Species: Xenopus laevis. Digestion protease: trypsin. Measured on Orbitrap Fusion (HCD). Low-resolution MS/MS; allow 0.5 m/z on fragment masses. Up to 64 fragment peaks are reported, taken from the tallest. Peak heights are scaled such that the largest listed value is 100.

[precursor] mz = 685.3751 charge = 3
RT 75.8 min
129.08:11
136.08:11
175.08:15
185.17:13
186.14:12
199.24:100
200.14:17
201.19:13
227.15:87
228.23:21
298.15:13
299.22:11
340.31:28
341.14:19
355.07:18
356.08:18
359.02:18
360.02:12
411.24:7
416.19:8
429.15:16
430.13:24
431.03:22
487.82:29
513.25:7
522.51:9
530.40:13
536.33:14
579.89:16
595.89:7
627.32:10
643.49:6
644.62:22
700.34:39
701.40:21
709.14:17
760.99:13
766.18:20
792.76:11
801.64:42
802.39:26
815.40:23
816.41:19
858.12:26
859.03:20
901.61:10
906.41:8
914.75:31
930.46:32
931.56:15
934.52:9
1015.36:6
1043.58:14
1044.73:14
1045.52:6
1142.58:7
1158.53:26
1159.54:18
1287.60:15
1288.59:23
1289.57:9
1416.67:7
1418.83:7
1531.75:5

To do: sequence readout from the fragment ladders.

Precursor record: m/z 685.3751 | charge 3+ | neutral mass 2053.103 Da.

Beginning at water plus a proton (19.018), read the y ions from the C-terminus:
y1 175.08: +156.06 = R
y3 416.19: +241.11 = a gap that may be K/Q + L/I (this step gives no order)
y4 530.40: +114.21 = N
y5 643.49: +113.09 = L/I
y6 700.34: +56.85 = G
y7 815.40: +115.06 = D
y8 930.46: +115.06 = D
y9 1043.58: +113.12 = L/I
y10 1158.53: +114.95 = D
y11 1287.60: +129.07 = E
y12 1416.67: +129.07 = E
From the last y ion to the whole peptide (MH+): 637.44 = a gap of unknown composition

b series read N-terminus first; origin at a proton (1.007):
b2 227.15: +226.14 = a gap that may be E + P, or L/I + L/I (this step gives no order)
b3 340.31: +113.16 = L/I

The complement of y 1416.67 lies 298.14 from b 340.31: a gap of unknown composition

Result: <gap 226.14>L<gap 298.14>EEDLDDGLN<gap 241.11>R, incomplete where a mass is shown. Any L could be I.

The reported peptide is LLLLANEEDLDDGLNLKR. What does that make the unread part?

226.14: LL, 226.168 by calculation
298.14: LAN, 298.164 by calculation
241.11: LK, 241.179 by calculation
Its calculated mass is 2053.106 Da, and the precursor gives 2053.103.

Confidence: 99%
Marked peaks:
175.08 y1
416.19 y3
530.40 y4
643.49 y5
700.34 y6
815.40 y7
930.46 y8
1043.58 y9
522.51 y9 2+
1158.53 y10
579.89 y10 2+
1287.60 y11
644.62 y11 2+
430.13 y11 3+
1416.67 y12
709.14 y12 2+
766.18 y13 2+
801.64 y14 2+
858.12 y15 2+
914.75 y16 2+
227.15 b2
340.31 b3
199.24 a2
701.40 y6 13C
931.56 y8 13C
1159.54 y10 13C